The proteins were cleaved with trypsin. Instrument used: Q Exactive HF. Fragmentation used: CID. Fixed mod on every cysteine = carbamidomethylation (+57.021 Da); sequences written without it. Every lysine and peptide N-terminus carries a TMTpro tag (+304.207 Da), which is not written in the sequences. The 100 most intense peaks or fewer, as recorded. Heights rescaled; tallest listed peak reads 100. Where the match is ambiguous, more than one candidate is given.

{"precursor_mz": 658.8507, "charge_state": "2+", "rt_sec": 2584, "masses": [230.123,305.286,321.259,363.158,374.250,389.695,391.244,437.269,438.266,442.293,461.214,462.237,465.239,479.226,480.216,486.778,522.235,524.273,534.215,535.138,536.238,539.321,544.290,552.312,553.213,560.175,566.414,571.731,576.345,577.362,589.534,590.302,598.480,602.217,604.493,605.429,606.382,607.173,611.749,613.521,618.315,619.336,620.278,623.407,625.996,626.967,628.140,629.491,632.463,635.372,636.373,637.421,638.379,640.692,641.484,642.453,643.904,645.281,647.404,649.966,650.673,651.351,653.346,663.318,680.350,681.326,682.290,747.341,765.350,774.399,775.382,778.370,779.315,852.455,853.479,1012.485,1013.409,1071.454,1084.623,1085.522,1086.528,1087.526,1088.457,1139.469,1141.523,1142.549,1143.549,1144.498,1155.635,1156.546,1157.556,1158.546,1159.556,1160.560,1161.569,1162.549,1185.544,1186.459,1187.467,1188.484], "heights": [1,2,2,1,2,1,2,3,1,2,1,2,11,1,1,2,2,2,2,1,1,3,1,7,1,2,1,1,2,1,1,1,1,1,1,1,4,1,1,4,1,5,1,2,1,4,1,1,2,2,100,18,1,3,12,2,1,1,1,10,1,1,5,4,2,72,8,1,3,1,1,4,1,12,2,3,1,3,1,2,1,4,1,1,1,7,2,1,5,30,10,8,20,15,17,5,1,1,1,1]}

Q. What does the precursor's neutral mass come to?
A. A neutral mass of 1315.687 Da follows from (m/z − 1.00728) × 2.

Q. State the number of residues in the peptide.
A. A total of 9 residues.

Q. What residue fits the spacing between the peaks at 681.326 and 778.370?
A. It works out to 97.044, which fits proline (P) (residue mass 97.053).

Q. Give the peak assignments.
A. 442.293 (y4), 465.239 (b1), 524.273 (a2), 539.321 (y5), 619.336 (y6-17), 636.373 (y6), 653.346 (a3), 663.318 (b3-18), 681.326 (b3), 778.370 (b4), 852.455 (y8), 1142.549 (b8), 1143.549 (b8 iso1)

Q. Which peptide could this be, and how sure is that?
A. {"CSEPPPVAR": "near certain"}

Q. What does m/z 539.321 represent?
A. m/z 539.321 corresponds to y5, i.e. the last 5 residues (PPVAR), charge 1+.